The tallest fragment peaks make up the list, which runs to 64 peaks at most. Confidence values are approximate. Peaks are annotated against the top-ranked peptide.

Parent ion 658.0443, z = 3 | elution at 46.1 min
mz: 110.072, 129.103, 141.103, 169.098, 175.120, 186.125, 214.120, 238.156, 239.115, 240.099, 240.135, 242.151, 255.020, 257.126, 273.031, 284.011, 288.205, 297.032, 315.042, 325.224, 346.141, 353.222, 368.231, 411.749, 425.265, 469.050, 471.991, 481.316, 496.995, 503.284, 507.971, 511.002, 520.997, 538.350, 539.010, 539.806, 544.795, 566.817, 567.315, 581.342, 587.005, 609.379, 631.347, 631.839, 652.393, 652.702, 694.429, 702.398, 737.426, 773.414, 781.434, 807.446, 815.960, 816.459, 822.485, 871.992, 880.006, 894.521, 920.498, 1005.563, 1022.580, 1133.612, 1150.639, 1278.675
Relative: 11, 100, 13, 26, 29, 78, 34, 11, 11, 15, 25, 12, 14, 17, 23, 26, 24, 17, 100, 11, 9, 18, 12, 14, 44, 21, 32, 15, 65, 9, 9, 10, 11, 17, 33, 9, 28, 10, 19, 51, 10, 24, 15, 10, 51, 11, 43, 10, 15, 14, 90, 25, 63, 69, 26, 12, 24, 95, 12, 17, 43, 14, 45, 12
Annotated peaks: 175.120 = y1, 288.205 = y2, 425.265 = y3, 538.350 = y4, 652.393 = y5, 781.434 = y6, 894.521 = y7, 1022.580 = y8, 1150.639 = y9, 815.960 = y14^2, 880.006 = y15^2, 587.005 = y15^3, 214.120 = b2, 581.342 = b6, 694.429 = b7, 822.485 = b8, 411.749 = b8^2, 539.806 = b10^2, 503.284 = y8-NH3^2, 1133.612 = y9-NH3, 566.817 = y9-H2O^2, 567.315 = y9-NH3^2, 807.446 = y14-NH3^2, 186.125 = a2, 141.103 = int PA-CO, 169.098 = int PA, 240.135 = int PAA, 242.151 = int LQ, 257.126 = int QQ, 325.224 = int VKP, 353.222 = int PAAL, 368.231 = int KPAA, 110.072 = Imm-H, 816.459 = y14^2 M+1
Proposed peptide: NVKPAALQQQLENIHLR
Probability correct: 0.99
Monoisotopic mass: 1971.1014 Da
Mass error: +4.9 ppm
Share of listed intensity explained: 61%
Bonds covered: 13 of 16
From protein: COMM domain-containing protein 10 (COMMD10, Q9Y6G5)
Protein's organism: Homo sapiens
Order not shown by the fragments: N1-V2, P4-A6

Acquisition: Sampled organism(s): Homo sapiens. The method of fragmentation was HCD.